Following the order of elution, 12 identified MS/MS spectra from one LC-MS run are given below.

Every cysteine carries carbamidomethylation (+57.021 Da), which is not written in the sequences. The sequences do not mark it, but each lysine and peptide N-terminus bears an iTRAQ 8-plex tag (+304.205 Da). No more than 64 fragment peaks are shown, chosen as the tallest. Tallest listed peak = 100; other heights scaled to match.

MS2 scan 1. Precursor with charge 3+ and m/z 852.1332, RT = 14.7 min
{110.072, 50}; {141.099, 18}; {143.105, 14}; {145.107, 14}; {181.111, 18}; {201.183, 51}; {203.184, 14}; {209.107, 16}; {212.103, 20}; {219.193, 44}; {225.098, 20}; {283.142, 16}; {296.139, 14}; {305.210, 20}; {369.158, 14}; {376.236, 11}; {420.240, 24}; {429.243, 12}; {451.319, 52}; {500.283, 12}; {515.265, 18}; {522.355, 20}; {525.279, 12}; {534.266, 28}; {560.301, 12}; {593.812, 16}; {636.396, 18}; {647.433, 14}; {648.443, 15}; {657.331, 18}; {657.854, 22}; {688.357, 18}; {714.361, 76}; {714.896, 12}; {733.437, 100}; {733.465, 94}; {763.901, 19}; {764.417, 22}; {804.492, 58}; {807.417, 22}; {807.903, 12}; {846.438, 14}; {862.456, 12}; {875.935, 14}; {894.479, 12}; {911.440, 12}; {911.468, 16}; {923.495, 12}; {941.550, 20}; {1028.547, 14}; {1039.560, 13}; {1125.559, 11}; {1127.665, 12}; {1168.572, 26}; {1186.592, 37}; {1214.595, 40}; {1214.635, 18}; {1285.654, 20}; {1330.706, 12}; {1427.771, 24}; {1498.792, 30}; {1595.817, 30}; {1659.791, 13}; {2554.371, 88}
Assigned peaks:
110.07 → immonium H
212.10 → PN internal
225.10 → SH internal
283.14 → APN internal
420.24 → b(1)
451.32 → y(1)
522.36 → y(2)
525.28 → b(7)-H2O 2+
534.27 → b(7) 2+
636.40 → y(3)
657.33 → b(9) 2+
688.36 → b(3)-NH3
714.36 → b(10) 2+
733.47 → y(4)
763.90 → b(11) 2+
804.49 → y(5)
807.42 → b(12) 2+
846.44 → precursor-NH3 3+
875.94 → b(13) 2+
911.47 → b(14) 2+
923.50 → b(5)
941.55 → y(6)
1127.67 → y(8)
1214.60 → b(8)
1595.82 → b(12)-H2O
2554.37 → precursor
Best match: DREFAGSFVNVSHAPNAK, probability 99%
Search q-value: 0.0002

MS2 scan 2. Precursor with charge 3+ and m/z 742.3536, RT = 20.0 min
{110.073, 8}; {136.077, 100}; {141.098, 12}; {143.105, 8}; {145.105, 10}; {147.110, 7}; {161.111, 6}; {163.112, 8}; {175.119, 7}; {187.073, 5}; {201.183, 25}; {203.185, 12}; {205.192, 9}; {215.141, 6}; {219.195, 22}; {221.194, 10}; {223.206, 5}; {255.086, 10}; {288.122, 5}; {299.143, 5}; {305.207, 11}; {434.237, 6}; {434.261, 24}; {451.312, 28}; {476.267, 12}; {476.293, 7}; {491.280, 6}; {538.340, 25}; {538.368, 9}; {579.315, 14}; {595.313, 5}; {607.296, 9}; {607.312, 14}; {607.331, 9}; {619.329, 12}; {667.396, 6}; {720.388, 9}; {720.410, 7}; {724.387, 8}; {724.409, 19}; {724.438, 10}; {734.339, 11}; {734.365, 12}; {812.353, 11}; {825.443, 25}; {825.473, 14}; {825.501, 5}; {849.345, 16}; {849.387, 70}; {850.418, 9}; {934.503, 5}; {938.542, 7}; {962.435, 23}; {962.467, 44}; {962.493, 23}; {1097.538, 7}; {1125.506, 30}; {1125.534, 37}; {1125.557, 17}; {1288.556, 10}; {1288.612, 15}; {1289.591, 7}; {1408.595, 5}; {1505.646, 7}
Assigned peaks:
175.12 → y(1)
595.31 → y(4)
607.31 → b(4)
720.41 → b(5)
812.35 → y(6)
1408.60 → y(11)
1505.65 → y(12)
Best match: GGGMIPPDQQQGCLCFR, probability 90%
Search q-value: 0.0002

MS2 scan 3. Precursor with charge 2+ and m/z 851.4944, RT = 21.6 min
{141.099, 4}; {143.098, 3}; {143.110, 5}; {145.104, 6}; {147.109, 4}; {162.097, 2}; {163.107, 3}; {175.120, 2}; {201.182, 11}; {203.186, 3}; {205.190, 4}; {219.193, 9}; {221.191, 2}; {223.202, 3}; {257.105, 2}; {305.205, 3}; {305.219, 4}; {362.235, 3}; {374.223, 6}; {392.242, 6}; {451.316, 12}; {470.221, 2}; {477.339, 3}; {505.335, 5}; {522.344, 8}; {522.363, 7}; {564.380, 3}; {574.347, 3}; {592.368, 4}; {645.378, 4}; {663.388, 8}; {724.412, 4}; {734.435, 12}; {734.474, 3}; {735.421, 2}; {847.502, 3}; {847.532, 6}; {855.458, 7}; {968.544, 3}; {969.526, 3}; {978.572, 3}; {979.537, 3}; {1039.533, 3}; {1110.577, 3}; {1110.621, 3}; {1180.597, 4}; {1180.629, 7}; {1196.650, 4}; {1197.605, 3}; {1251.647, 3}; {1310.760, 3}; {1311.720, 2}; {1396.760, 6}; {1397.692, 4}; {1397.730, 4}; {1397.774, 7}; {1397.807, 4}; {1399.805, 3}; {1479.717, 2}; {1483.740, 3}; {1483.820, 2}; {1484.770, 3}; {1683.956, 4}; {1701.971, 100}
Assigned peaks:
392.24 → b(1)
451.32 → y(1)
477.34 → a(2)
505.34 → b(2)
522.36 → y(2)
564.38 → a(3)
574.35 → b(3)-H2O
592.37 → b(3)
645.38 → b(4)-H2O
663.39 → b(4)
724.41 → y(4)
734.44 → b(5)
847.53 → b(6)
855.46 → y(5)
968.54 → y(6)
978.57 → b(7)
1110.62 → y(8)
1180.63 → b(9)
1251.65 → b(10)
1310.76 → y(10)
1701.97 → precursor
Best match: SLSAALMSDAK, probability 99%
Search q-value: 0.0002

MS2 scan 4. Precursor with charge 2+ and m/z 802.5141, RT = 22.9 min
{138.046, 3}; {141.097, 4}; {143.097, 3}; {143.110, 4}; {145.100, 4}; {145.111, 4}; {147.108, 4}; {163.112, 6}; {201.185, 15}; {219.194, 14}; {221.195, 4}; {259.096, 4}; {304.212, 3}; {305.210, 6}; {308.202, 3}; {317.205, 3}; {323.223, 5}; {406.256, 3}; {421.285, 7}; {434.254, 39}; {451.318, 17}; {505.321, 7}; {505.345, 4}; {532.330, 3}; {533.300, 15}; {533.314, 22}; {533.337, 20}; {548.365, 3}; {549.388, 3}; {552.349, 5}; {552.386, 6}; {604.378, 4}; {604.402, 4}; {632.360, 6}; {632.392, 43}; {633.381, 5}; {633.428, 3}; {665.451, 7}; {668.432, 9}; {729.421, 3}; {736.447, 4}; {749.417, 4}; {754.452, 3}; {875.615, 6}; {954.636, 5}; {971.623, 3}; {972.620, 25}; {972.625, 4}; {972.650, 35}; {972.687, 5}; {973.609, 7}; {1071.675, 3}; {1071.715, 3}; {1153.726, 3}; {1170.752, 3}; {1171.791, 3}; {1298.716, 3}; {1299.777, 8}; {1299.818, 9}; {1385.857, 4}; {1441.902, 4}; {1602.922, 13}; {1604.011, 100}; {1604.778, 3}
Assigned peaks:
305.21 → tag ion
406.26 → a(1)
434.25 → b(1)
451.32 → y(1)
505.32 → a(2)
533.31 → b(2)
604.40 → a(3)
632.39 → b(3)
665.45 → y(3)
954.64 → y(6)-H2O
972.65 → y(6)
1071.72 → y(7)
1153.73 → b(8)
Best match: EVVPPILTK, probability 95%
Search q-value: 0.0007

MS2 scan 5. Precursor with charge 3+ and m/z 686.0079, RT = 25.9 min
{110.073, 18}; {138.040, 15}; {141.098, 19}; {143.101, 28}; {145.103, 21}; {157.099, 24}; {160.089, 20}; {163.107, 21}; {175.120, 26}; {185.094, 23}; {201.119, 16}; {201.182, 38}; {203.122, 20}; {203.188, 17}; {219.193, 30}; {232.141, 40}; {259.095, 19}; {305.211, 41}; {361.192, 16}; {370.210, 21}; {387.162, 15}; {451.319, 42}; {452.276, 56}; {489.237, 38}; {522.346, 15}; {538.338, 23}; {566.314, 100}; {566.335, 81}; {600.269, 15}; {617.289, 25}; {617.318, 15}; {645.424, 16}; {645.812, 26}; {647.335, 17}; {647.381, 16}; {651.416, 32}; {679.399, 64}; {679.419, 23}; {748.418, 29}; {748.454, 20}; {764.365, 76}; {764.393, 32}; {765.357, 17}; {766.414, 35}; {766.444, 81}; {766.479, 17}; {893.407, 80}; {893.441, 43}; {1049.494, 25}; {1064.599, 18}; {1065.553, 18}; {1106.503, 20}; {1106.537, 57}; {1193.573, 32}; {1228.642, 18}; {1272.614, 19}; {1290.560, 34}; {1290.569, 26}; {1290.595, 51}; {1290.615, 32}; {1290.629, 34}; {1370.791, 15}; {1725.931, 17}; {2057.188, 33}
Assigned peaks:
175.12 → y(1)
232.14 → y(2)
305.21 → tag ion
452.28 → b(1)
489.24 → y(4)
538.34 → a(2)
566.31 → b(2)
600.27 → y(5)-NH3
617.29 → y(5)
645.81 → y(12) 2+
651.42 → a(3)
679.40 → b(3)
748.42 → b(4)-H2O
764.37 → y(6)
766.44 → b(4)
893.41 → y(7)
1049.49 → y(9)
1106.54 → y(10)
1193.57 → y(11)
1272.61 → y(12)-H2O
1290.62 → y(12)
Best match: FNLSPSGGVEFQQEGR, probability 99%
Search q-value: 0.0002

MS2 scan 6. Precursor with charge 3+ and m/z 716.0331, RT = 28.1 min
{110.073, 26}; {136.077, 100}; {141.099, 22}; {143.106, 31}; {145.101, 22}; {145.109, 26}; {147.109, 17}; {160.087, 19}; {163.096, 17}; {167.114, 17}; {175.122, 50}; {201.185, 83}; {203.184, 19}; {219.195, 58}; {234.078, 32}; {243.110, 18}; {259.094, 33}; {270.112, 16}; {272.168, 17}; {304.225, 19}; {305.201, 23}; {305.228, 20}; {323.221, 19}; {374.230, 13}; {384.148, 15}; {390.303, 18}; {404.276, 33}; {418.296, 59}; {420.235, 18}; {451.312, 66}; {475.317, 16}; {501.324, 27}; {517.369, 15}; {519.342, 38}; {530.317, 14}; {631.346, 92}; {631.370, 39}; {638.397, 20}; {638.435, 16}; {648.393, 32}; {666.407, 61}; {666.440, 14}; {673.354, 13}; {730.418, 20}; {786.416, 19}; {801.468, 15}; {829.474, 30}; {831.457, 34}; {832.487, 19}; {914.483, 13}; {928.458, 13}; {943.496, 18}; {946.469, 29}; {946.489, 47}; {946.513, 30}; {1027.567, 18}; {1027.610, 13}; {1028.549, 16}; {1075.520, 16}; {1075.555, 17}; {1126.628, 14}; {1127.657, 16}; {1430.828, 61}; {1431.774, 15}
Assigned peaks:
136.08 → immonium Y
175.12 → y(1)
390.30 → a(1)
418.30 → b(1)
501.32 → b(2)-H2O
519.34 → b(2)
631.35 → y(5)
648.39 → b(3)-H2O
666.41 → b(3)
730.42 → y(6)
829.47 → b(4)
831.46 → y(7)
946.49 → y(8)
1075.56 → y(9)
Best match: LTFYNQEDTVTNQLR, probability 99%
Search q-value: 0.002

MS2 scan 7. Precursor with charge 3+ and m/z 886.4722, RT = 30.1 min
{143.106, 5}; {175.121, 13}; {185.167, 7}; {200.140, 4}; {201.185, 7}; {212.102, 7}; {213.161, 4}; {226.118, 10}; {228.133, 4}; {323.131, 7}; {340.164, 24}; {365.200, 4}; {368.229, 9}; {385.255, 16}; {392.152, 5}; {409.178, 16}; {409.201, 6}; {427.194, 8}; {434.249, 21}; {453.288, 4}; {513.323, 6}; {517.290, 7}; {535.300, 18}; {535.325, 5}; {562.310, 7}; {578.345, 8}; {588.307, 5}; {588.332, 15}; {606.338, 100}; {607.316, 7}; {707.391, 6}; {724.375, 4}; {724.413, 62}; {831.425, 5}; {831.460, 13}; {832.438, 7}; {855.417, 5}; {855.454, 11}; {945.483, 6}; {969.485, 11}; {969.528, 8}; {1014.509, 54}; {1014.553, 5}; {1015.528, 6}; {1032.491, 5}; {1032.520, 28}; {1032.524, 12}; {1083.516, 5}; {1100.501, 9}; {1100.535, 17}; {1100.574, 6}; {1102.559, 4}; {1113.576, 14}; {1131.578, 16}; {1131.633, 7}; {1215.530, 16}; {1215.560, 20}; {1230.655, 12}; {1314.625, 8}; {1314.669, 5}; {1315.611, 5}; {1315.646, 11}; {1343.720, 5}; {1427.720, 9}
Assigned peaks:
175.12 → y(1)
212.10 → PN internal
213.16 → VI internal
226.12 → PQ internal
340.16 → PQN internal
368.23 → y(3)-NH3
385.26 → y(3)
427.19 → PQNS internal
434.25 → b(1)
513.32 → y(4)
517.29 → b(2)-H2O
535.30 → b(2)
578.35 → a(3)
588.33 → b(3)-H2O
606.34 → b(3)
707.39 → y(6)-NH3
724.41 → y(6)
831.46 → b(5)
855.45 → y(7)
945.48 → b(6)
969.49 → y(8)
1014.51 → b(7)-H2O
1032.52 → b(7)
1083.52 → y(9)-NH3
1100.54 → y(9)
1113.58 → b(8)-H2O
1131.58 → b(8)
1215.56 → y(10)
1230.66 → b(9)
1314.63 → y(11)
1427.72 → y(12)
Best match: ETAPQNSVVIVDMNMPNQPLR, probability 99%
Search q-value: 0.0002

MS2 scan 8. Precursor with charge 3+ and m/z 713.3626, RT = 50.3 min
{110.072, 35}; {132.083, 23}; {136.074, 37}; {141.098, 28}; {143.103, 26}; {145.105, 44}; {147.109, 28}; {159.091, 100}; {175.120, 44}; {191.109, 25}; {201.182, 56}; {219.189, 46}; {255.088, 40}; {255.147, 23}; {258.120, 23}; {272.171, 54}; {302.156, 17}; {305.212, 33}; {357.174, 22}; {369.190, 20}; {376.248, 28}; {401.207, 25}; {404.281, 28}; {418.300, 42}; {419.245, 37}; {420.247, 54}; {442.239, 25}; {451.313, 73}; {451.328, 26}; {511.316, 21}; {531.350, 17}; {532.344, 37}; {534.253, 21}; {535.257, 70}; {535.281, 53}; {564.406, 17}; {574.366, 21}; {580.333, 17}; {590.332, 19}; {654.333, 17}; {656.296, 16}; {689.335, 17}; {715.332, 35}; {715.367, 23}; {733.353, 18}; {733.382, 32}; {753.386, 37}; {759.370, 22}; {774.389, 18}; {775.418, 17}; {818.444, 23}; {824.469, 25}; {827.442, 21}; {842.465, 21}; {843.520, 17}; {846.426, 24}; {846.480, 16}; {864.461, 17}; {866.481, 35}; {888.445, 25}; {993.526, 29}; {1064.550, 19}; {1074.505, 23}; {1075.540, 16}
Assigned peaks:
159.09 → immonium W
175.12 → y(1)
255.15 → y(2)-NH3
272.17 → y(2)
305.21 → tag ion
401.21 → y(3)
420.25 → b(1)
535.26 → b(2)
715.37 → b(4)-H2O
733.35 → b(4)
759.37 → y(6)
993.53 → b(6)
1064.55 → b(7)
1074.51 → y(8)
Best match: DDPTIFAWELMNEPR, probability 99%
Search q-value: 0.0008

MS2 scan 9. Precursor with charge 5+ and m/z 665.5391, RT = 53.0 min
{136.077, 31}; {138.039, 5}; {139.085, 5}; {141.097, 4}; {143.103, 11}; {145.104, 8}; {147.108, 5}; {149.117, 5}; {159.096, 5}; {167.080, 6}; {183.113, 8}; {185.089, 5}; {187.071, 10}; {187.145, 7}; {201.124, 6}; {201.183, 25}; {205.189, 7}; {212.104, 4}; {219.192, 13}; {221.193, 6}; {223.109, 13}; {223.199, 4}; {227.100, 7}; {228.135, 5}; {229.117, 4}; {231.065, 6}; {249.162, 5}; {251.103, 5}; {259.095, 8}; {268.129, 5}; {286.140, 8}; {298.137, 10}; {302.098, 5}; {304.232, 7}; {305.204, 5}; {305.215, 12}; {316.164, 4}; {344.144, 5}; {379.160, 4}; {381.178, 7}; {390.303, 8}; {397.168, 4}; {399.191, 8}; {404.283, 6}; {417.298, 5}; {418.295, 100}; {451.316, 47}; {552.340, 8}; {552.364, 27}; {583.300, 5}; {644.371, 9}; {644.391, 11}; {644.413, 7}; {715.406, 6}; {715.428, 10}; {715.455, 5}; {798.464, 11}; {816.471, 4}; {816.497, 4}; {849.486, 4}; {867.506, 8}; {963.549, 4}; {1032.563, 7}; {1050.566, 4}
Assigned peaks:
136.08 → immonium Y
183.11 → IS-H2O internal
187.07 → DA internal
201.12 → IS internal
223.11 → SY-CO internal
227.10 → PE internal
228.14 → VQ internal
229.12 → LD internal
251.10 → SY internal
268.13 → GEV-H2O internal
286.14 → GEV internal
298.14 → PEA internal
302.10 → DDA internal
344.14 → LDD internal
390.30 → a(1)
418.30 → b(1)
451.32 → y(1)
552.36 → y(2)
644.39 → b(3)
715.43 → b(4)
798.46 → b(5)-H2O
816.47 → b(5)
849.49 → y(5)-H2O
867.51 → y(5)
963.55 → b(6)
1032.56 → b(7)-H2O
1050.57 → b(7)
Best match: LPEATFSYLDDAGEVQTTTISDLTK, probability 90%
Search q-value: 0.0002

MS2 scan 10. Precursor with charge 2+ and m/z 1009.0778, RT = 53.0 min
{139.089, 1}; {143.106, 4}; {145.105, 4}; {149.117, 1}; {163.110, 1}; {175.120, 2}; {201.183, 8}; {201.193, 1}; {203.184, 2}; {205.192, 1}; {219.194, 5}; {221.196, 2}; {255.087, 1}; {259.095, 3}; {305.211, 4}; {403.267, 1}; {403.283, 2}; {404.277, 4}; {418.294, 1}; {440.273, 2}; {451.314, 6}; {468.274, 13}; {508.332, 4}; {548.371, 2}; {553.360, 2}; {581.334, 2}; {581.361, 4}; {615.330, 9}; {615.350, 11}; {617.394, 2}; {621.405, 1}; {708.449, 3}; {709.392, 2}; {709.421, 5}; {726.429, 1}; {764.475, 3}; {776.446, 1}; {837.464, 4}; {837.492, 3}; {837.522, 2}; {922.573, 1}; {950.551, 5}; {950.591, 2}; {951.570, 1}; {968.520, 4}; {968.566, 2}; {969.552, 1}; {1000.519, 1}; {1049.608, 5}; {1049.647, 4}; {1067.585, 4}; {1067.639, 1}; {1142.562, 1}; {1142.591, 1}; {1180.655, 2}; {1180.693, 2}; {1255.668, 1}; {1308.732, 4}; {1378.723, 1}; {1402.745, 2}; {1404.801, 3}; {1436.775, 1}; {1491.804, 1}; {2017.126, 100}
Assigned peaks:
305.21 → tag ion
440.27 → a(1)
451.31 → y(1)
468.27 → b(1)
508.33 → y(2)
553.36 → a(2)
581.36 → b(2)
708.45 → y(4)
709.42 → b(3)
837.46 → b(4)
837.49 → y(5)
950.55 → b(5)
968.52 → y(6)
1049.61 → y(7)-H2O
1049.65 → b(6)
1067.59 → y(7)
1180.66 → b(7)
1180.69 → y(8)
1308.73 → y(9)
1378.72 → b(9)-H2O
1436.78 → y(10)
1491.80 → b(10)-H2O
Best match: YLQQLVMESLGK, probability 99%
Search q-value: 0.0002

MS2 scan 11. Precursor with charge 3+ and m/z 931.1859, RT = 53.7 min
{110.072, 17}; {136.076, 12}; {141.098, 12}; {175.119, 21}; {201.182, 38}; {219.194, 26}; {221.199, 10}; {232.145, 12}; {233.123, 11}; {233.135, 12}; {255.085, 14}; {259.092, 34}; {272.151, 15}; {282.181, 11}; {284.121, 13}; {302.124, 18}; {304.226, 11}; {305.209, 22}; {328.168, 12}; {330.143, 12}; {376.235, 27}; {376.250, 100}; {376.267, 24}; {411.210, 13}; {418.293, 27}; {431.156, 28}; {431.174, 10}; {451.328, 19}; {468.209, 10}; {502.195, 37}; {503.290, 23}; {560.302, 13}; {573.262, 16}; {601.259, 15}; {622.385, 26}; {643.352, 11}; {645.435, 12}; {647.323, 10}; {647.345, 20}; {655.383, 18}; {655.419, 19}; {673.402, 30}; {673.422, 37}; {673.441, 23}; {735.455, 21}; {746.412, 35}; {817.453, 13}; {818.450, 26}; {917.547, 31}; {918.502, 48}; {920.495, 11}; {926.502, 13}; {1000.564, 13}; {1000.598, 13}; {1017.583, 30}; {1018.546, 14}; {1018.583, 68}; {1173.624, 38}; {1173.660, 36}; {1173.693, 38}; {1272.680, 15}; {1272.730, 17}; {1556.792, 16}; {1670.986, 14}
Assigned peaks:
175.12 → y(1)
376.25 → b(1)
431.16 → PGM(ox)E internal
502.20 → PGM(ox)EA internal
503.29 → y(5)
647.35 → y(7)
655.42 → b(4)-H2O
673.42 → b(4)
746.41 → y(8)
817.45 → y(9)
917.55 → b(6)
918.50 → y(10)
1000.56 → b(7)-H2O
1017.58 → y(11)
1018.58 → b(7)
1173.66 → y(13)
1272.73 → y(14)
Best match: APSLPFTPGM(ox)EAVGVVTAVGSGLTGR, probability 98%
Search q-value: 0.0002

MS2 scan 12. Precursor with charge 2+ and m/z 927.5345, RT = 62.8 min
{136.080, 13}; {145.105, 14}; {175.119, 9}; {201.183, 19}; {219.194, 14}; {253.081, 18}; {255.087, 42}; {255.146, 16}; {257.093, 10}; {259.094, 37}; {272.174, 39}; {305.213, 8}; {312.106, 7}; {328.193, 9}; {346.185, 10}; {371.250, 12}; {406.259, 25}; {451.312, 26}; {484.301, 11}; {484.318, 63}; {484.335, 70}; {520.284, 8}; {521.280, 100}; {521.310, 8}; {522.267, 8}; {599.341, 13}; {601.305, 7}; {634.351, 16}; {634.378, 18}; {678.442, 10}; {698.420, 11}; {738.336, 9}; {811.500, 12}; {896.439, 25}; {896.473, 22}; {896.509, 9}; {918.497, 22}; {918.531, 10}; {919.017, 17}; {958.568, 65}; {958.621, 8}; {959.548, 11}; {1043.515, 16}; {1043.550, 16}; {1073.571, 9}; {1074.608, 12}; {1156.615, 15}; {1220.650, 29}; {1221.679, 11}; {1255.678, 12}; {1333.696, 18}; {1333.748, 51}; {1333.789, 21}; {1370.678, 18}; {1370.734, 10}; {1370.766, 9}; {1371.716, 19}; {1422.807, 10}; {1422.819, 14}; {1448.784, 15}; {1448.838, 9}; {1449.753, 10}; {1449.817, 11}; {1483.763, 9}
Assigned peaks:
175.12 → y(1)
255.15 → y(2)-NH3
272.17 → y(2)
305.21 → tag ion
406.26 → b(1)
484.32 → y(4)
521.28 → b(2)
599.34 → y(5)
634.38 → b(3)
698.42 → y(6)
811.50 → y(7)
896.47 → b(5)
918.50 → precursor-H2O 2+
919.02 → precursor-NH3 2+
958.57 → y(8)
1043.55 → b(6)
1156.62 → b(7)
1220.65 → y(10)
1255.68 → b(8)
1333.75 → y(11)
1370.73 → b(9)
1448.78 → y(12)
Best match: TDIFDFLVDIVPR, probability 99%
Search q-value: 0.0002

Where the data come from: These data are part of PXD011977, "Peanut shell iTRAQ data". organism=Arachis hypogaea. Sample details: run type: fraction series; material: shell; extract: high-pH reversed-phase peptide fraction; itraq channels: mixed treatment conditions. Enzyme used for proteolysis: trypsin. Instrument: TripleTOF 5600.